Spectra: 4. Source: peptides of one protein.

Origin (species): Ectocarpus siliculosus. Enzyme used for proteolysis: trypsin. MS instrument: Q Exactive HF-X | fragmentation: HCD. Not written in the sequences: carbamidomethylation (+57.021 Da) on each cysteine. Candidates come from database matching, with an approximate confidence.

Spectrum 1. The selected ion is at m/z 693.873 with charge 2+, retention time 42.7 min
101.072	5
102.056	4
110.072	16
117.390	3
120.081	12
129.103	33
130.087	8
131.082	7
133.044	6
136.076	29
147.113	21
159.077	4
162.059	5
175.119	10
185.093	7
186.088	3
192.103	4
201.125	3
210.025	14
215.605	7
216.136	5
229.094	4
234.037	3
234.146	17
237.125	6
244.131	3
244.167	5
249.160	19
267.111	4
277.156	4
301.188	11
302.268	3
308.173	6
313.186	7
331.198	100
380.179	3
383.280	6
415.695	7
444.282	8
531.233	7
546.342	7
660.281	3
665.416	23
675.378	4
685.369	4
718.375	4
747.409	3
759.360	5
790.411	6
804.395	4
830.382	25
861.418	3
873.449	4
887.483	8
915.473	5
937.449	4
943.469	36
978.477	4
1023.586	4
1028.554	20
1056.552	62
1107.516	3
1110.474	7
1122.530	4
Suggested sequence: RVCDEVAIIPSK (99%)
Interpreted peaks: [(102.056, "imm. E"), (129.103, "y_1-18"), (130.087, "y_1-17"), (133.044, "imm. C(cam)"), (147.113, "y_1"), (185.093, "int(PS)"), (216.136, "y_2-18"), (234.146, "y_2"), (313.186, "y_3-18"), (331.198, "y_3"), (380.179, "b_6^2+"), (415.695, "b_7^2+"), (444.282, "y_4"), (531.233, "b_4"), (660.281, "b_5"), (685.369, "precursor-17^2+"), (830.382, "b_7"), (915.473, "a_8"), (943.469, "b_8"), (1028.554, "a_9"), (1056.552, "b_9")]

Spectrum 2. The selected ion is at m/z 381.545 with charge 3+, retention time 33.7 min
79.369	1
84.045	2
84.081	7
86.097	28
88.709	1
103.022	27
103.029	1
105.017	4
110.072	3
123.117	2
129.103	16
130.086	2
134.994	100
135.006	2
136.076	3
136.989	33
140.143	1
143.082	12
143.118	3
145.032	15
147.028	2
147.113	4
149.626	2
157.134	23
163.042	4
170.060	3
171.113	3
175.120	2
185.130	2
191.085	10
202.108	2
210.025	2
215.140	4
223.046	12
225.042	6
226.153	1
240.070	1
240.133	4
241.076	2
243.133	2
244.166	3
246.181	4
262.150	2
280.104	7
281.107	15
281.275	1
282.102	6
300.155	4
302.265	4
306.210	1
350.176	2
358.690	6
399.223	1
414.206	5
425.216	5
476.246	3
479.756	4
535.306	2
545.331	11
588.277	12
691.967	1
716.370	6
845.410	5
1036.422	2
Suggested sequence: AIIEKYYSR (99%)
Interpreted peaks: [(84.045, "imm. E-18"), (84.081, "imm. K-17"), (86.097, "imm. L/I"), (136.076, "imm. Y"), (157.134, "a_2"), (175.120, "y_1"), (185.130, "b_2"), (262.150, "y_2"), (350.176, "y_5-17^2+"), (358.690, "y_5^2+"), (414.206, "y_6-18^2+"), (425.216, "y_3"), (476.246, "b_8-17^2+"), (479.756, "y_7^2+"), (588.277, "y_4"), (716.370, "y_5"), (845.410, "y_6")]

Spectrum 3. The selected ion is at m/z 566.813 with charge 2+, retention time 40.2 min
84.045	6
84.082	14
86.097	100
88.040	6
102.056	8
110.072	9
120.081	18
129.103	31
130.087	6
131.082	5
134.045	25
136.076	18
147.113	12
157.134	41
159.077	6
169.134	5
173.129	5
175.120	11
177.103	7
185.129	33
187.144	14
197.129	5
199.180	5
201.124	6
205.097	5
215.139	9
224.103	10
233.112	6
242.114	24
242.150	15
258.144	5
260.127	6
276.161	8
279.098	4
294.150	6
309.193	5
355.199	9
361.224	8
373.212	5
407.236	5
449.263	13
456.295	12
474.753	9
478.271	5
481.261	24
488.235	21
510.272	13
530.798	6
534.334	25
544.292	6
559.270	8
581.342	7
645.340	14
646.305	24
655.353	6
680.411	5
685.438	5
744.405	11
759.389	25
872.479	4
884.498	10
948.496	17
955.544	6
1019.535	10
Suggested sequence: IAGFVTHLM[+15.9949]K (99%)
Interpreted peaks: [(84.082, "imm. K-17"), (86.097, "imm. L/I"), (110.072, "imm. H"), (120.081, "imm. F"), (129.103, "y_1-18"), (130.087, "y_1-17"), (147.113, "y_1"), (157.134, "a_2"), (185.129, "b_2"), (242.150, "b_3"), (294.150, "y_2"), (407.236, "y_3"), (474.753, "y_8^2+"), (478.271, "y_9-64^2+"), (510.272, "y_9^2+"), (544.292, "y_4"), (581.342, "y_5-64"), (645.340, "y_5"), (680.411, "y_6-64"), (744.405, "y_6"), (884.498, "y_8-64"), (948.496, "y_8"), (955.544, "y_9-64"), (1019.535, "y_9")]

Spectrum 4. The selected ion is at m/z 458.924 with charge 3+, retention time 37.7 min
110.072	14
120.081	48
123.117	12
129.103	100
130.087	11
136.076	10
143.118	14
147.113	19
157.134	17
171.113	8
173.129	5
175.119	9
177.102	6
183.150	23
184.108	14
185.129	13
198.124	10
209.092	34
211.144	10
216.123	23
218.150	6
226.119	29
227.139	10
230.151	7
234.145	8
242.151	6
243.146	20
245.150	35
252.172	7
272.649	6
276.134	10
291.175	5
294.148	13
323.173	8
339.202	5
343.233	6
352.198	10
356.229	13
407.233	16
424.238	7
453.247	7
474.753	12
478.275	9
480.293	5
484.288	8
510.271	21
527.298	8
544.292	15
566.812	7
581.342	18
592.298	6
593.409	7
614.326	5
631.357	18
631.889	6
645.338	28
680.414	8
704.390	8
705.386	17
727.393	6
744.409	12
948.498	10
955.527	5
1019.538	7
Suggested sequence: NKIAGFVTHLM[+15.9949]K (99%)
Interpreted peaks: [(110.072, "imm. H"), (120.081, "imm. F"), (129.103, "y_1-18"), (130.087, "y_1-17"), (147.113, "y_1"), (157.134, "int(IA-28)"), (185.129, "int(IA)"), (226.119, "b_2-17"), (230.151, "y_2-64"), (242.151, "int(IAG)"), (243.146, "b_2"), (272.649, "y_4^2+"), (276.134, "int(AGF)"), (291.175, "y_5-64^2+"), (294.148, "y_2"), (323.173, "y_5^2+"), (339.202, "b_3-17"), (343.233, "y_3-64"), (352.198, "int(THL)"), (356.229, "b_3"), (407.233, "y_3"), (453.247, "precursor-17^3+"), (474.753, "y_8^2+"), (478.275, "y_9-64^2+"), (480.293, "y_4-64"), (484.288, "b_5"), (510.271, "y_9^2+"), (544.292, "y_4"), (566.812, "y_10^2+"), (581.342, "y_5-64"), (614.326, "b_6-17"), (631.357, "b_6"), (645.338, "y_5"), (680.414, "y_6-64"), (744.409, "y_6"), (948.498, "y_8"), (1019.538, "y_9")]

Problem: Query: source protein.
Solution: 40S ribosomal protein S17 (Esi_0035_0049, D7FYT5).

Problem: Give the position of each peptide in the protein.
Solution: AIIEKYYSR (14-22), RVCDEVAIIPSK (32-43), NKIAGFVTHLMK (47-58), IAGFVTHLMK (49-58).

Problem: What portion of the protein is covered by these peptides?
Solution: 33 of its 125 residues (26%).